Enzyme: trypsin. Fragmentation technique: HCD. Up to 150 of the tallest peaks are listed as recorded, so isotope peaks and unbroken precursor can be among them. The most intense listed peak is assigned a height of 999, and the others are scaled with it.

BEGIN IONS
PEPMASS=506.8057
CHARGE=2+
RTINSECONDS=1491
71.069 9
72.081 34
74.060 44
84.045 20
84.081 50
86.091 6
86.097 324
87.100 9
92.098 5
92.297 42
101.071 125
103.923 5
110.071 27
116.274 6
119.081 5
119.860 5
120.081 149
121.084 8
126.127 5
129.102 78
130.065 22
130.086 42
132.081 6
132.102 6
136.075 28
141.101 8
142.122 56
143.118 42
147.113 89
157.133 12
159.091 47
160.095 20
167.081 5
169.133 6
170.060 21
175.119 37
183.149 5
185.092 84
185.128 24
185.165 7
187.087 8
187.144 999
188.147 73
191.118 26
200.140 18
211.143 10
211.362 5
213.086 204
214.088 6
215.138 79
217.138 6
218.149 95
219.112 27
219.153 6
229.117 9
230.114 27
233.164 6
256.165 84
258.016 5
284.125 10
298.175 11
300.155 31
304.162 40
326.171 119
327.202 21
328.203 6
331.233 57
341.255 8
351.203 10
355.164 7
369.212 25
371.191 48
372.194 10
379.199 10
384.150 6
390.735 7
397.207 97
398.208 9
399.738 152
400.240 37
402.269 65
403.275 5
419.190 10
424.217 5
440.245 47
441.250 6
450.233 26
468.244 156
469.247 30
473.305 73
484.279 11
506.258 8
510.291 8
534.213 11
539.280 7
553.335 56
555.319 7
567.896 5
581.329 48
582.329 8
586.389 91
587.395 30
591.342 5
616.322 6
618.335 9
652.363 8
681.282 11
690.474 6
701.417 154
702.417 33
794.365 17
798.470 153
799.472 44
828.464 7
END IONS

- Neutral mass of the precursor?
  By the relation M = (m/z − 1.00728) × 2, M is 1011.597 Da.

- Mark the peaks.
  {"187.14": "a2", "86.10": "Imm-L/I", "213.09": "PD internal", "468.24": "PDLAA internal", "701.42": "y7", "798.47": "y8", "399.74": "y8^2+", "326.17": "IPD internal", "397.21": "PDLA internal", "218.15": "y2", "586.39": "y6", "147.11": "y1", "256.17": "LAA internal", "185.09": "PD-CO internal", "215.14": "b2", "129.10": "y1-H2O", "188.15": "a2 M+1", "473.31": "y5", "402.27": "y4", "331.23": "y3", "84.08": "Imm-K-NH3", "371.19": "DLAA internal", "581.33": "PDLAAL internal", "74.06": "a1", "799.47": "y8 M+1", "130.09": "y1-NH3", "400.24": "y8^2+ M+1", "702.42": "y7 M+1", "300.16": "DLA internal", "469.25": "PDLAA internal M+1", "587.40": "y6 M+1", "185.13": "LA internal", "327.20": "AALA internal", "200.14": "y2-H2O", "157.13": "LA-CO internal", "211.14": "IP internal", "372.19": "DLAA internal M+1", "87.10": "Imm-L/I M+1", "229.12": "DL internal", "398.21": "PDLA internal M+1", "582.33": "PDLAAL internal M+1", "390.74": "y8-H2O^2+", "219.15": "y2 M+1", "214.09": "PD internal M+1", "328.20": "AALA internal M+1", "403.28": "y4 M+1", "183.15": "IP-CO internal"}

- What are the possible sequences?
    TIPDLAALAK | almost certain

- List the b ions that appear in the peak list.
  b2.

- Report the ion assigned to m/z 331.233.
  The peak at m/z 331.233 belongs to y3, i.e. the last 3 residues (LAK), charge 1+.

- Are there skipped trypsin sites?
  The peptide contains none.